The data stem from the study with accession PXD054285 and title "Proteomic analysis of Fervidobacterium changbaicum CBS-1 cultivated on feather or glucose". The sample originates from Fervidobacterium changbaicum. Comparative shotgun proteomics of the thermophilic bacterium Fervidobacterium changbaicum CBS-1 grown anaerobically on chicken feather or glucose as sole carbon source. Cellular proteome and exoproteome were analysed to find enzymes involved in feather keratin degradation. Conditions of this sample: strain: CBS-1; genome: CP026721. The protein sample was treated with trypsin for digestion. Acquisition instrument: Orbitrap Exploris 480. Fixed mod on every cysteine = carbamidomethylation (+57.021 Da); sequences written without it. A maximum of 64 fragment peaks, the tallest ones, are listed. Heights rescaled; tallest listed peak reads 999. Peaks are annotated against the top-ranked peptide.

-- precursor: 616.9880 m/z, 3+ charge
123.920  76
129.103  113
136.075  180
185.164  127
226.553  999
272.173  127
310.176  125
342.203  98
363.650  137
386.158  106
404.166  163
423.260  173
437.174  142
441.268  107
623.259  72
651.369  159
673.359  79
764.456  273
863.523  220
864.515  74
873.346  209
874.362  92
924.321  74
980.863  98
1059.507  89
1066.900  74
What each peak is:
| m/z | ion |
|---|---|
| 310.176 | y2 +YK |
| 423.260 | y3 +L |
| 651.369 | y5 +LD |
| 764.456 | y6 +L |
| 863.523 | y7 +V |
| 404.166 | b3 +EHH |
| 873.346 | b7 |
| 437.174 | b7++ |
| 129.103 | y1-H2O |
| 386.158 | b3-H2O |
| 363.650 | b6-H2O++ |
| 342.203 | internal-EIV |
| 441.268 | internal-VLLD |
| 136.075 | imm(Y) |
Match: EHHPQDEIVLLDLYK
Match confidence: firm
Elemental formula: C84H129N21O26
Calculated monoisotopic mass: 1847.9418 Da
Share of listed intensity explained: 53%
Neutral mass: 1847.942 Da
Order not shown by the fragments: E1-H3, P4-E7, L11-D12, Y14-K15